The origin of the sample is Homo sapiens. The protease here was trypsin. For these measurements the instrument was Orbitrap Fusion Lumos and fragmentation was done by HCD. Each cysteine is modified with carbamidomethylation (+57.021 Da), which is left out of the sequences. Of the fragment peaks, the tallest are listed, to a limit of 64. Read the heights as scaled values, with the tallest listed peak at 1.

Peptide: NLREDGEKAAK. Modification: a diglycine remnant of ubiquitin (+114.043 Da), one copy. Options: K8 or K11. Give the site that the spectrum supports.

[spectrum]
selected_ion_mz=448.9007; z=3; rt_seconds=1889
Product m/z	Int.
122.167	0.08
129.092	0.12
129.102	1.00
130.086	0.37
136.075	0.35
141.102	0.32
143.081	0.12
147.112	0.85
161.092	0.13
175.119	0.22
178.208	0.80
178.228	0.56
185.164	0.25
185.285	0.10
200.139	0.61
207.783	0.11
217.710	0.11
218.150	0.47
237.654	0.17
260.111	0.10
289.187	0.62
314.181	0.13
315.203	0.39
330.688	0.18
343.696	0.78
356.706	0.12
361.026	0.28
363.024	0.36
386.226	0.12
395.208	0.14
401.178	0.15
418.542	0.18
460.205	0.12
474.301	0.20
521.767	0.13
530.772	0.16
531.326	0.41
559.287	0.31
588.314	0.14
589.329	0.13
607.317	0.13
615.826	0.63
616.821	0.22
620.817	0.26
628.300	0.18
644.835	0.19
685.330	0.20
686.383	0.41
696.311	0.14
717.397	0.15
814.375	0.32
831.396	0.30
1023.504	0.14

When tested against y1 at 147.112, y2 at 218.150 and y3 at 289.187, the placement at K8 holds and the placement at K11 does not. The site is K8: NLREDGEK[+114.0429]AAK.

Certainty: high
Peak identities: y1-H2O at 129.102, y1-NH3 at 130.086, y1 at 147.112, a2 at 200.139, y2 at 218.150, y3 at 289.187, y5²⁺ at 330.688, internal-RED at 401.178, y4 at 531.326, y9²⁺ at 559.287, y10-NH3²⁺ at 607.317, y10²⁺ at 615.826, b5 at 628.300, b6 at 685.330, y6 at 717.397, b7 at 814.375